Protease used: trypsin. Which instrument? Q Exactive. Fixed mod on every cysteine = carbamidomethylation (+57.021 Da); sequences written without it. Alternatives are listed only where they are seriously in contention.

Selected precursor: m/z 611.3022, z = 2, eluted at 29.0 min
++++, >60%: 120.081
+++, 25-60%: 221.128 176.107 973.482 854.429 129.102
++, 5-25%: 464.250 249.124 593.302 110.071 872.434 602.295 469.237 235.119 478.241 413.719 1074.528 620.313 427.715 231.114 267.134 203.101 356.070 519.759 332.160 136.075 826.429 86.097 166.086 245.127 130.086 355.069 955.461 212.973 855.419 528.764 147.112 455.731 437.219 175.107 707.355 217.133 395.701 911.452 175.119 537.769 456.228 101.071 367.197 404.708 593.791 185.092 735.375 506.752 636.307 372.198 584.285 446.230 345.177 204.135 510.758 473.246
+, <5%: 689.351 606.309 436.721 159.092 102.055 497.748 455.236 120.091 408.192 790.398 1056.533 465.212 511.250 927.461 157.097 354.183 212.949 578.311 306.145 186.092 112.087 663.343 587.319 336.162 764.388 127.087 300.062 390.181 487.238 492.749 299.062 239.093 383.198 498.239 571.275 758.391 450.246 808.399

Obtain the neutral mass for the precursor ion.
Multiplying (m/z − 1.00728) by 2 gives a neutral mass of 1220.590 Da.

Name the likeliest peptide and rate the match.
1. FTTNRPHTTF (almost certain)

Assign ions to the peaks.
mz,ion
166.09,y1 +F
267.13,y2 +T
602.30,y5 +PHT
758.39,y6 +R
872.43,y7 +N
436.72,y7^2
973.48,y8 +T
487.24,y8^2
1074.53,y9 +T
537.77,y9^2
249.12,b2 +FT
620.31,b5 +TNR
854.43,b7 +PH
427.72,b7^2
955.46,b8 +T
478.24,b8^2
528.76,b9^2 +T
584.29,y5-H2O
855.42,y7-NH3
231.11,b2-H2O
332.16,b3-H2O
469.24,b8-H2O^2
519.76,b9-H2O^2
221.13,a2
826.43,a7
175.11,int(TT-CO)
185.09,int(TT-H2O)
203.10,int(TT)
235.12,int(PH)
372.20,int(TNR)
473.25,int(TTNR)
110.07,imm H
112.09,imm R-NH3
120.08,imm F